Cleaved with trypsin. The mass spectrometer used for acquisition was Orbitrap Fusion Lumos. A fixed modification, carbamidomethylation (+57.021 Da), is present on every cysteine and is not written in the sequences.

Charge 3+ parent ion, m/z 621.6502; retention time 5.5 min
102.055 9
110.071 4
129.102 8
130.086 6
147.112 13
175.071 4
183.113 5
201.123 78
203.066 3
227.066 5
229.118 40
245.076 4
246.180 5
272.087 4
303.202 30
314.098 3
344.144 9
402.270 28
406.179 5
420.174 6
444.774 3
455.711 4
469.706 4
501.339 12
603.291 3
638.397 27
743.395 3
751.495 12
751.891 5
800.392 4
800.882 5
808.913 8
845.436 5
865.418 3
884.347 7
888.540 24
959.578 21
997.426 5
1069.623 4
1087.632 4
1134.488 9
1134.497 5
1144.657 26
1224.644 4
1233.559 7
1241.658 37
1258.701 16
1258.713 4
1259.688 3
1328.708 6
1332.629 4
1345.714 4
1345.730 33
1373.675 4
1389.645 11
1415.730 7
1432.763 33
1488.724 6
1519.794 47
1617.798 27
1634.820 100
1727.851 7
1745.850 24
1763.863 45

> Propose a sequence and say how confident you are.
VEDSSSNGQAHIHVVGVK
Probability: 0.99

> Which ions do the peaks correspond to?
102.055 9 imm(E)
110.071 4 imm(H)
129.102 8 y1-H2O
130.086 6 y1-NH3
147.112 13 y1
175.071 4 internal-SS
183.113 5 ?
201.123 78 a2
203.066 3 internal-DS
227.066 5 internal-ED-H2O
229.118 40 b2
245.076 4 internal-ED
246.180 5 y2
272.087 4 ?
303.202 30 y3
314.098 3 ?
344.144 9 b3
402.270 28 y4
406.179 5 ?
420.174 6 ?
444.774 3 y8^2
455.711 4 ?
469.706 4 ?
501.339 12 y5
603.291 3 ?
638.397 27 y6
743.395 3 ?
751.495 12 ?
751.891 5 y15-NH3^2
800.392 4 ?
800.882 5 ?
808.913 8 y16-H2O^2
845.436 5 ?
865.418 3 ?
884.347 7 ?
888.540 24 y8
959.578 21 y9
997.426 5 ?
1069.623 4 ?
1087.632 4 y10
1134.488 9 ?
1134.497 5 ?
1144.657 26 y11
1224.644 4 ?
1233.559 7 ?
1241.658 37 ?
1258.701 16 y12
1258.713 4 ?
1259.688 3 ?
1328.708 6 y13-NH3
1332.629 4 ?
1345.714 4 ?
1345.730 33 y13
1373.675 4 ?
1389.645 11 ?
1415.730 7 y14-NH3
1432.763 33 y14
1488.724 6 ?
1519.794 47 y15
1617.798 27 y16-NH3
1634.820 100 y16
1727.851 7 ?
1745.850 24 y17-H2O
1763.863 45 y17

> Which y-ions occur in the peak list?
y1, y2, y3, y4, y5, y6, y8, y9, y10, y11, y12, y13, y14, y15, y16 and y17.

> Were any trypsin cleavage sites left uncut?
No missed sites.